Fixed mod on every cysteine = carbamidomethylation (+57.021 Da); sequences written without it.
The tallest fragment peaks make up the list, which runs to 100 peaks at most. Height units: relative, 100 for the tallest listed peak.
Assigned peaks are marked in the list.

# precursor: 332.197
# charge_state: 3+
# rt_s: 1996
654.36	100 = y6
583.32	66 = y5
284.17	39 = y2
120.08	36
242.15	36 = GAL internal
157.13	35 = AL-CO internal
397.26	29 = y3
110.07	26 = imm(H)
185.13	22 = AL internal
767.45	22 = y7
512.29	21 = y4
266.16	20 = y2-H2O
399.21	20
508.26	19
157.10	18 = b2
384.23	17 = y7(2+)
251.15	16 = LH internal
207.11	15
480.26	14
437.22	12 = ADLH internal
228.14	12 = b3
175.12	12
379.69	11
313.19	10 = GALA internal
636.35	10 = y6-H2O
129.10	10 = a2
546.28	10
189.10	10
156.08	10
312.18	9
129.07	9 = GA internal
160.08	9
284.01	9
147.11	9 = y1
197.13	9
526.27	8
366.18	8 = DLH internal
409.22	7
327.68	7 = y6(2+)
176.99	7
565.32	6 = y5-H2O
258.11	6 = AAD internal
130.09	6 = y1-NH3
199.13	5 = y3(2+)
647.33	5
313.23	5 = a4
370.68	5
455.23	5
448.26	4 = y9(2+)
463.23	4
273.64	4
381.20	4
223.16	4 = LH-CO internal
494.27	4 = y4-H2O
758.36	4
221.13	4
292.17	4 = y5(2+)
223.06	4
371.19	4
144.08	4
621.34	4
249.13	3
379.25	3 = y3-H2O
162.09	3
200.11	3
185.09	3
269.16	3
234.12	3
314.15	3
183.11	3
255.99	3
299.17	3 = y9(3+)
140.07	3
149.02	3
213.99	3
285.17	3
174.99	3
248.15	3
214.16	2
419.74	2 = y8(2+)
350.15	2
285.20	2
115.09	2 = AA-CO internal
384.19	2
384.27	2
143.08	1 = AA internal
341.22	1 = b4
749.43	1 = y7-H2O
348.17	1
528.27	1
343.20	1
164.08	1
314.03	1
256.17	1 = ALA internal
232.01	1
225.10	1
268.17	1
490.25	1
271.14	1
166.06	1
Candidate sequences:
  VGALAADLHK (confidence 0.99)
PTMs: none
Explained intensity: 65%
Cleavages seen: 9 of 9
From protein: Aldehyde dehydrogenase, dimeric NADP-preferring (ALDH3A1, P30838)
Location: 45-54
Species: Homo sapiens
Precursor neutral mass: 993.569 Da
Order taken from the database: none

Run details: The origin of the sample is Homo sapiens. The peptide ions were fragmented by HCD.